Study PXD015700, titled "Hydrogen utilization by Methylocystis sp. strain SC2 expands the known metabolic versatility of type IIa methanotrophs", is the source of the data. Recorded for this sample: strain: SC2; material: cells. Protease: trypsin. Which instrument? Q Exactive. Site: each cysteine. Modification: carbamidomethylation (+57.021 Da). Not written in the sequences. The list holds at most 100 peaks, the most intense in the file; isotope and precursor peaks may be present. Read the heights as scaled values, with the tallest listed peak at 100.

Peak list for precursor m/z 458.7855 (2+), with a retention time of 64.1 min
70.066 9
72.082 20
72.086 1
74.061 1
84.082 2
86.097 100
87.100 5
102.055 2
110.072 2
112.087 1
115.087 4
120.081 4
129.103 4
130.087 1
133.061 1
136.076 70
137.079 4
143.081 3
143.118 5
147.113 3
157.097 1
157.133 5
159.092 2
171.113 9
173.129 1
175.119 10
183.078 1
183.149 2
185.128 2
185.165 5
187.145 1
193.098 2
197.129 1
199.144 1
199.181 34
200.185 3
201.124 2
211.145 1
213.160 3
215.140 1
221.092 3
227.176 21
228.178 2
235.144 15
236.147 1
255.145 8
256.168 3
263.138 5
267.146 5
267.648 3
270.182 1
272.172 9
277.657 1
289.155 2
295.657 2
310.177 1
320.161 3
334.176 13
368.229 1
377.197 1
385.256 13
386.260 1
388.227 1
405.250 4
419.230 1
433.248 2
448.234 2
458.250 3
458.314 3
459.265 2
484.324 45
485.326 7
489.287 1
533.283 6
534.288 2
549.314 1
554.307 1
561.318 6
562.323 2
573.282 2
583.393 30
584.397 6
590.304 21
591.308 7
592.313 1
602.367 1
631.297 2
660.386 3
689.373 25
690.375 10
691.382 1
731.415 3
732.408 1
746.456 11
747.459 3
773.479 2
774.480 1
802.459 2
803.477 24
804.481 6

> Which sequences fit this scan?
LGYVVLPR
P(correct): 99%

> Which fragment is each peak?
imm. P = 70.07, imm. V = 72.08, imm. L/I = 86.10, imm. L/I isotope = 87.10, imm. R-17 = 112.09, imm. Y = 136.08, imm. Y isotope = 137.08, a2 = 143.12, b2 = 171.11, y1 = 175.12, int. LP-28 = 183.15, int. VL-28 = 185.17, int. GY-28 = 193.10, int. VV = 199.14, int. LP = 211.15, int. VL = 213.16, int. GY = 221.09, int. YV-28 = 235.14, int. YV-28 isotope = 236.15, y2-17 = 255.15, int. YV = 263.14, y2 = 272.17, int. GYV = 320.16, b3 = 334.18, y3-17 = 368.23, y3 = 385.26, y3 isotope = 386.26, a4 = 405.25, int. GYVV = 419.23, b4 = 433.25, y4 = 484.32, y4 isotope = 485.33, y5 = 583.39, y5 isotope = 584.40, y6 = 746.46, y6 isotope = 747.46, y7 = 803.48, y7 isotope = 804.48

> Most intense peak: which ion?
The peak at m/z 86.097 belongs to imm. L/I, i.e. the immonium ion of leucine or isoleucine.

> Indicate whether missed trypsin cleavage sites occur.
Zero.

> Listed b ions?
b2, b3 and b4.